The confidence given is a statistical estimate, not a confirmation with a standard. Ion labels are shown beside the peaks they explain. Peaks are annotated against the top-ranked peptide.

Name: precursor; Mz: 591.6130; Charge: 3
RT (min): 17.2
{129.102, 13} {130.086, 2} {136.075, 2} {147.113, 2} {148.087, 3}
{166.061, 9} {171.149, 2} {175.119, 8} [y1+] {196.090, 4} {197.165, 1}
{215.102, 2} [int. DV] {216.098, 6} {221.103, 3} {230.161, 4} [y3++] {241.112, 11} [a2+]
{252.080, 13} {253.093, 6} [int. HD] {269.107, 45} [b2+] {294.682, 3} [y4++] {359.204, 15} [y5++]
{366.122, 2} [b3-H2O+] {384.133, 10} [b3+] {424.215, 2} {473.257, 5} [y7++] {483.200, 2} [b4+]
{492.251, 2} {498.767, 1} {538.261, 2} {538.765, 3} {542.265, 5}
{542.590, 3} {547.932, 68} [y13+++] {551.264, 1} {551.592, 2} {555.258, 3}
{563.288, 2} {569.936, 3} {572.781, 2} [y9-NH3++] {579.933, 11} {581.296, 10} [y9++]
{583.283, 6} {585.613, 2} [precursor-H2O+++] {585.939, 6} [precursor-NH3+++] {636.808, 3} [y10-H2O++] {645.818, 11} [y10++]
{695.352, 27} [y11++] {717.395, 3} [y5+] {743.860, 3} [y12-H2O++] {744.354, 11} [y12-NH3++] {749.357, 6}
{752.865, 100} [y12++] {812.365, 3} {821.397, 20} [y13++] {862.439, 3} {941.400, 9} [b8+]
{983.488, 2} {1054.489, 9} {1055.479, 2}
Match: MHDVESELDEEKRR, probability 0.99
PTMs: none; Elemental formula: C71H117N23O28S; Calculated monoisotopic mass: 1771.8159 Da; Explained intensity: 75%; Bond coverage: 11 of 13; Protein: Paramyosin (PSYICH_LOCUS13448, A0A9P0GES1); Position in protein: 748-761
Apparently also in the isolation window: KLEQEMGGYK (2+), giving y1+ 147.11, y4+ 424.22, y5+ 555.26, y7+ 812.37, y9+ 1054.49

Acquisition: Origin (species): Psylliodes chrysocephalus. The protein sample was treated with trypsin for digestion. Precursors were fragmented using HCD; instrument: Q Exactive.